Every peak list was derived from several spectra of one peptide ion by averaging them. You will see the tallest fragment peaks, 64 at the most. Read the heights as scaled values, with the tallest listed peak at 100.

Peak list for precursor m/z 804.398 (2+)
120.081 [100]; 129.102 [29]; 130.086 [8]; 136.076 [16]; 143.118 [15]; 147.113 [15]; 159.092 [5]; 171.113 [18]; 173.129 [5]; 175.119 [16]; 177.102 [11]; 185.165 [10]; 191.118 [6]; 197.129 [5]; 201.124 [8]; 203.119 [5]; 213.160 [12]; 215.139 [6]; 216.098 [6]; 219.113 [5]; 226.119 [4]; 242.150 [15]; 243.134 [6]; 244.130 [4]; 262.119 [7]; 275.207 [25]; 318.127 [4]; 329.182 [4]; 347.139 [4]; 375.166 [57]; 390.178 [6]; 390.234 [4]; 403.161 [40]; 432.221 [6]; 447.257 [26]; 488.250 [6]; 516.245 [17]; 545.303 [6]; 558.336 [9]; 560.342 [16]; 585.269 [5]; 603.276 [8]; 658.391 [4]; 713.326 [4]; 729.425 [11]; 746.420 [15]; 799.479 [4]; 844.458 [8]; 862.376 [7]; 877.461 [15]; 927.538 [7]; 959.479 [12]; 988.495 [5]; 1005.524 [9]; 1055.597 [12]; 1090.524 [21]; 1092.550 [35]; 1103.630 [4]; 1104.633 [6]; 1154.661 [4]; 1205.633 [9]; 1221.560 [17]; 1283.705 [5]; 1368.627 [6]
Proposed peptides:
#1 Q[-17.0265]SGFLSQMWIGDKK [very strong, 99%]
Modified residues: cyclisation to pyroglutamate on Q1 | Elemental formula: C73H110N18O21S | Share of listed intensity explained: 66% | Cleavages seen: 10 of 13 | From protein: Beta-galactosidase (lacZ, P00722) | Protein positions: 762-775 | Stretches of unproven order: Q1-F4
Matched peaks: 120.081: imm F | 375.166: a4+ | 403.161: b4+ | 1092.550: y9+ | 129.102: y1-H2O+ | 447.257: y4+ | 275.207: y2+ | 171.113: IG internal | 516.245: b5+ | 560.342: y5+ | 147.113: y1+ | 746.420: y6+ | 877.461: y7+ | 143.118: IG-CO internal | 1005.524: y8+ | 1205.633: y10+ | 201.124: LS internal | 603.276: b6+ | 130.086: y1-NH3+ | 862.376: b8+ | 488.250: a5+ | 216.098: SQ internal | 988.495: y8-NH3+ | 173.129: LS-CO internal | 585.269: b6-H2O+ | 159.092: imm W | 713.326: b7-H2O+ | 347.139: SQM internal | 318.127: MW internal | 244.130: DK internal | 390.234: y3+ | 329.182: LSQ internal

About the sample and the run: Source organism: Escherichia coli. Frag. method: HCD.